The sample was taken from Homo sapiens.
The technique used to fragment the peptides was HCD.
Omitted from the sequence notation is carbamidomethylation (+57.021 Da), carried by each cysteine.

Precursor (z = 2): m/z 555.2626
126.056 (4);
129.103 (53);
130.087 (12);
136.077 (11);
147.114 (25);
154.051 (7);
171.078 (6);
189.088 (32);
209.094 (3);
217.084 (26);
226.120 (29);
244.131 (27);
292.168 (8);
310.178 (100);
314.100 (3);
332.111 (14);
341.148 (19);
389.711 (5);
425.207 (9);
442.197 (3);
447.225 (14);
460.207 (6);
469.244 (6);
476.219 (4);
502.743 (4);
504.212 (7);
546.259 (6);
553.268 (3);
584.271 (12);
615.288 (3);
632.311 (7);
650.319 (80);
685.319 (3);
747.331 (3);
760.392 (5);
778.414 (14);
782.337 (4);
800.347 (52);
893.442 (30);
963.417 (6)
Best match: SEDKPQDYK, high
Calculated monoisotopic mass: 1108.5037 Da; Bond coverage: 7 of 8; Protein match: Catenin beta-1 (CTNNB1, P35222); Location: 663-671; Order not fixed by the main ion series: S1-E2
Labelled peaks: y1-H2O at 129.103, y1-NH3 at 130.087, Imm-Y at 136.077, y1 at 147.114, a2 at 189.088, b2 at 217.084, internal PQ at 226.120, internal DK at 244.131, y2-H2O at 292.168, y2 at 310.178, b3-H2O at 314.100, b3 at 332.111, internal PQD at 341.148, y6++ at 389.711, y3 at 425.207, b4-H2O at 442.197, y7++ at 447.225, b4 at 460.207, internal DKPQ at 469.244, y8-H2O++ at 502.743, internal PQDY at 504.212, prec-H2O++ at 546.259, y4 at 553.268, y5-H2O at 632.311, y5 at 650.319, b6 at 685.319, y6 at 778.414, b7-H2O at 782.337, b7 at 800.347, y7 at 893.442, b8 at 963.417